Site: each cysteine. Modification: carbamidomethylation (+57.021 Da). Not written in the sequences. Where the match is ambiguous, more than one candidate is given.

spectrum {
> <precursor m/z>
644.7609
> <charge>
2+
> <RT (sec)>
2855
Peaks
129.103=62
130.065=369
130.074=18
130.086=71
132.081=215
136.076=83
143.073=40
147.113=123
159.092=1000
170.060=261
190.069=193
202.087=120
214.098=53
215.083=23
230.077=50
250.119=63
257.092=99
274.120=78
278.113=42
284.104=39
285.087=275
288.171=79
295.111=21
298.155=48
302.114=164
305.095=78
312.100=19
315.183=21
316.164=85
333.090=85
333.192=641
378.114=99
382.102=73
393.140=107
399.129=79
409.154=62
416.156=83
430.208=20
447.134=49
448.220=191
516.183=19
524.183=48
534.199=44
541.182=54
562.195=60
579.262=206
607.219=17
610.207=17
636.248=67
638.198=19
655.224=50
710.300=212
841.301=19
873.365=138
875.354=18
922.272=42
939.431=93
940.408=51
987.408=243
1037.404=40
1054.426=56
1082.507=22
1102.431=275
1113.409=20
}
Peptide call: WN[+0.9840]NYMMDWK
Confidence: 0.99
Modifications: deamidation on N2
Elemental formula: C59H77N13O16S2
Calculated monoisotopic mass: 1287.5053 Da
Precursor mass error: +1.5 ppm
Intensity explained: 67%
Bond coverage: 8 of 8
From protein: Cholinesterase (BCHE, P06276)
Protein positions: 578-586
Protein's organism: Homo sapiens
Measured neutral mass: 1287.507 Da
Order not fixed by the main ion series: none
Annotated peaks: 147.113 -> y(1), 333.192 -> y(2), 448.220 -> y(3), 579.262 -> y(4), 710.300 -> y(5), 873.365 -> y(6), 987.408 -> y(7), 1102.431 -> y(8), 302.114 -> b(2), 416.156 -> b(3), 841.301 -> b(6), 129.103 -> y(1)-H2O, 130.086 -> y(1)-NH3, 315.183 -> y(2)-H2O, 316.164 -> y(2)-NH3, 430.208 -> y(3)-H2O, 284.104 -> b(2)-H2O, 285.087 -> b(2)-NH3, 399.129 -> b(3)-NH3, 562.195 -> b(4)-NH3, 274.120 -> a(2), 636.248 -> prec-NH3²⁺, 230.077 -> int. N[+0.9840]N, 250.119 -> int. NY-CO, 278.113 -> int. NY, 295.111 -> int. YM, 378.114 -> int. MMD, 393.140 -> int. N[+0.9840]NY, 409.154 -> int. NYM, 524.183 -> int. N[+0.9840]NYM, 541.182 -> int. YMMD, 136.076 -> imm(Y), 159.092 -> imm(W)

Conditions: Sample: Homo sapiens. The enzyme used for digestion was trypsin. Dissociation method: HCD.